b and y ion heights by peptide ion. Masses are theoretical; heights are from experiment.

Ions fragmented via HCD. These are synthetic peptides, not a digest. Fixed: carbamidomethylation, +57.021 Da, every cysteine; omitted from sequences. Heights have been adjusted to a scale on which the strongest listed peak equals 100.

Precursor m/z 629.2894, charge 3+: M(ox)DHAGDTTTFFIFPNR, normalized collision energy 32
175.119 18 y1
267.145 12 y4++
372.634 3 b7++
386.215 55 y3
400.129 4 b3
471.166 6 b4
473.682 3 b9++
533.283 100 y4
547.216 4 b10++
620.751 4 b11++
643.214 7 b6
646.367 88 y5
744.262 6 b7
793.436 65 y6
845.309 6 b8
940.504 27 y7
946.357 17 b9
1041.552 5 y8
1093.426 20 b10
1240.494 12 b11

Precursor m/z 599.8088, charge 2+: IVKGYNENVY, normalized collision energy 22
182.081 66 y1
213.160 25 b2
281.150 22 y2
341.255 3 b3
395.193 3 y3
398.276 2 b4
402.716 4 b7++
459.738 88 b8++
509.272 66 b9++
524.235 4 y4
561.340 9 b5
638.278 3 y5
675.382 6 b6
804.425 17 b7
858.363 3 y7
918.468 100 b8
986.458 36 y8
1017.536 68 b9
1085.526 6 y9

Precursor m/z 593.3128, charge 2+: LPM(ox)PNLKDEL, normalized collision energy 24
132.102 3 y1
211.144 6 b2
261.145 2 y2
358.180 9 b3
376.171 3 y3
414.727 1 y7++
463.244 3 b8++
488.244 29 y8++
504.266 5 y4
527.766 29 b9++
536.771 100 y9++
569.275 2 b5
617.350 2 y5
682.359 6 b6
731.393 1 y6
810.454 7 b7
828.446 40 y7
925.481 5 b8
975.482 14 y8
1054.524 3 b9
1072.534 3 y9